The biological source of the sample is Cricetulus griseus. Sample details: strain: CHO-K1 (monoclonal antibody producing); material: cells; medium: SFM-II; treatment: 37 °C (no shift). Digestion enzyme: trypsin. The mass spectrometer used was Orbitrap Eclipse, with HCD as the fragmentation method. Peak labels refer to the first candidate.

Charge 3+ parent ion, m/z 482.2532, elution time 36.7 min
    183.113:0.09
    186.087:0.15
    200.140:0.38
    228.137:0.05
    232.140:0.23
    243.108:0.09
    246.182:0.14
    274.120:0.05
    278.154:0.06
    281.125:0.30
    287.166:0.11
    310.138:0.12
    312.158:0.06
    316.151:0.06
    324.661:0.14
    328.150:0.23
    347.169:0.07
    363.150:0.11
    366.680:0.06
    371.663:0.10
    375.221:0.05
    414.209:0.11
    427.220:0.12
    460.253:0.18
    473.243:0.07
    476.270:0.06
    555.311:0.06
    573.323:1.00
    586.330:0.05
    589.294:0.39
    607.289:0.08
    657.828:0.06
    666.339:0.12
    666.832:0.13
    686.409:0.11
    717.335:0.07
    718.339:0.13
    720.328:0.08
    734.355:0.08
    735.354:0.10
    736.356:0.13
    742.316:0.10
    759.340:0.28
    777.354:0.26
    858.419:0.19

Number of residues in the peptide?
Its length is 12 residues.

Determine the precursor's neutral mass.
Using (m/z − 1.00728) × 3, the mass is 1443.738 Da.

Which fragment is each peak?
* 246.18 = y2 +VK
* 375.22 = y3 +E
* 476.27 = y4 +T
* 573.32 = y5 +P
* 287.17 = y5^2
* 686.41 = y6 +I
* 586.33 = y10^2
* 666.34 = y11^2 +C[Carbamidomethyl]
* 274.12 = b2 +IC[Carbamidomethyl]
* 316.15 = b5^2 +KND
* 759.34 = b6 +Q
* 555.31 = y5-H2O
* 657.83 = y11-NH3^2
* 742.32 = b6-NH3
* 371.66 = b6-NH3^2
* 310.14 = int(PTE-H2O)
* 328.15 = int(PTE)
* 427.22 = int(PTEV)

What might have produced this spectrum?
IC[Carbamidomethyl]KNDQIPTEVK
Confidence in the match: high, 99%